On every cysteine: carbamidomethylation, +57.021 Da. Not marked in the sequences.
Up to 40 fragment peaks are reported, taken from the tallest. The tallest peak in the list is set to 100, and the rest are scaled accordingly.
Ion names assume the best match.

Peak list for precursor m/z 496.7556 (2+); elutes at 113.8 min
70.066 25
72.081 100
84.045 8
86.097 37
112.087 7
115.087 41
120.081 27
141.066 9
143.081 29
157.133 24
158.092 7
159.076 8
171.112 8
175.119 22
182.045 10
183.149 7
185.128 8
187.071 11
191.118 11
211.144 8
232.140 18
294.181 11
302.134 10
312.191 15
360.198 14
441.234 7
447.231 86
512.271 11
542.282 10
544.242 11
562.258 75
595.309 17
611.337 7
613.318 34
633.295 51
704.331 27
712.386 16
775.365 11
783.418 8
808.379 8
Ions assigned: 175.119 (y1) | 808.379 (y6) | 185.128 (b2) | 447.231 (b4) | 158.092 (y1-NH3) | 157.133 (a2) | 84.045 (E-H2O immonium) | 86.097 (L/I immonium) | 112.087 (R-NH3 immonium) | 120.081 (F immonium)
Call: AIDFEIER
Estimated confidence: 0.90
Calculated mass: 991.4975 Da; Mass error: -0.8 ppm; Explained intensity: 27%; Bond coverage: 3 of 7; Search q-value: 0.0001; Observed mass: 991.497 Da; Residues whose order the peaks leave open: A1-I2, D3-F4, E5-E7
Looks chimeric with: TPLTEAVAAADSQGR (3+), giving 232.140 (y2) | 312.191 (b3) | 360.198 (y3) | 542.282 (b5) | 562.258 (y5) | 613.318 (b6) | 633.295 (y6) | 704.331 (y7) | 712.386 (b7) | 775.365 (y8)

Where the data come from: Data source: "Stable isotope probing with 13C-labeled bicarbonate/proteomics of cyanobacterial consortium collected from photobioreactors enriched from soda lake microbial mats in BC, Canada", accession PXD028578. Cell pellets lysed in SDT buffer with bead beating and heating; FASP tryptic digestion; nanoLC on 50 cm PepMap C18 column, 260 min gradient, Q Exactive Plus Orbitrap; 13C/12C of peptides by Calis-p. The sample: organism: cyanobacterial consortium (Candidatus Phormidium alkaliphilum with heterotrophic bacteria); material: cell pellet; treatment: 13C-bicarbonate (2% 13C); setting: stirred photobioreactor, 16:8 h light:dark. Proteins were cut into peptides with trypsin. Fragment ions were generated by HCD.